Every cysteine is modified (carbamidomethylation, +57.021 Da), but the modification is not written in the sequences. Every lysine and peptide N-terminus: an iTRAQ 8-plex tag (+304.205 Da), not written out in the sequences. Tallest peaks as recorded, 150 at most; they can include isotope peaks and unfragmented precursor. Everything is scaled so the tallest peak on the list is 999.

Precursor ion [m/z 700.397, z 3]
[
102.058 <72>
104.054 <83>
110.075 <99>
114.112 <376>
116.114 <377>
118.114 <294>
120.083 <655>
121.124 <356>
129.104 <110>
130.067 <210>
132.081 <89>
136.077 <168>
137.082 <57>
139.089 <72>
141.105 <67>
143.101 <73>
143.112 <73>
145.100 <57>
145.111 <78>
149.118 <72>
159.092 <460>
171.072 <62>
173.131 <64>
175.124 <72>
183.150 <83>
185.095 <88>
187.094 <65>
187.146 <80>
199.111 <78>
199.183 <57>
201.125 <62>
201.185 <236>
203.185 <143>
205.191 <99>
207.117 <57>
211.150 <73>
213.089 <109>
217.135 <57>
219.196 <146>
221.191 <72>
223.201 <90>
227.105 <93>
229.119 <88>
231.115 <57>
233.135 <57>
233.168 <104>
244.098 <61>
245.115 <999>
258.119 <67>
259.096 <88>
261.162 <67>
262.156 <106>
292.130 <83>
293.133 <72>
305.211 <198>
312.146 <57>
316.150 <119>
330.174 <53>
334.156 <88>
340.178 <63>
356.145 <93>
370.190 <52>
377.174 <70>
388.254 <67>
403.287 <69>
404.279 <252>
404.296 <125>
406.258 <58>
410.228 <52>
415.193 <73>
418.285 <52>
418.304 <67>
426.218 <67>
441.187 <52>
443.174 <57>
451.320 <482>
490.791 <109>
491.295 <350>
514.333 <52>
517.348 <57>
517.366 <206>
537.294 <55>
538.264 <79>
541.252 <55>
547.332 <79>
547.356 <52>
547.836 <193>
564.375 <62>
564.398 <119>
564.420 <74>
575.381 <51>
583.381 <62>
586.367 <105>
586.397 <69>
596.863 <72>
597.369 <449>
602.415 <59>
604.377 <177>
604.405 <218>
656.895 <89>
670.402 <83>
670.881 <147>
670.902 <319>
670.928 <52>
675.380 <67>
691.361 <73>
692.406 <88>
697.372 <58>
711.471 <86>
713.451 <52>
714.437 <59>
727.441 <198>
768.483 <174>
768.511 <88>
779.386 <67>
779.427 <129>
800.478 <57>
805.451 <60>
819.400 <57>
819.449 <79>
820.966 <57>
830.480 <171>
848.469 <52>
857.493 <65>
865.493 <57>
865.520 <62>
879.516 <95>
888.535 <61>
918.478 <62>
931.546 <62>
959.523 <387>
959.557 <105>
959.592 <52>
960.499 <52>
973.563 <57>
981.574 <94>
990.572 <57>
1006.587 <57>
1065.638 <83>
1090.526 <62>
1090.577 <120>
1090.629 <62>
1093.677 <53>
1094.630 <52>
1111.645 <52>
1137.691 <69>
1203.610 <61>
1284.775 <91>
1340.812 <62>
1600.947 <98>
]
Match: VLSPEEMLQGFLK
Match probability: 90%
Matched intensity: 22%; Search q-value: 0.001; Protein match: AB hydrolase-1 domain-containing protein (SERHL2, A0ABI7YL03); Precursor neutral mass: 2098.169 Da; Order taken from the database: P4-E5, L8-Q9
Ions assigned: 451.320 is y1 | 564.398 is y2 | 711.471 is y3 | 768.483 is y4 | 848.469 is y12 2+ | 404.279 is b1 | 517.366 is b2 | 604.405 is b3 | 830.480 is b5 | 959.523 is b6 | 1090.577 is b7 | 879.516 is y5-NH3 | 691.361 is y9-NH3 2+ | 586.397 is b3-H2O | 104.054 is immonium M | 305.211 is tag ion | 114.112 is reporter ion | 116.114 is reporter ion | 118.114 is reporter ion

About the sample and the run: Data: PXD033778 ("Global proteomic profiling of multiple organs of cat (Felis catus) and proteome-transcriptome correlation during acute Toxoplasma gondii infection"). Species of origin: Felis catus. Conditions of this sample: time: 7 days post-infection. For digestion, trypsin was used. Measurements were performed with TripleTOF 5600 as the instrument.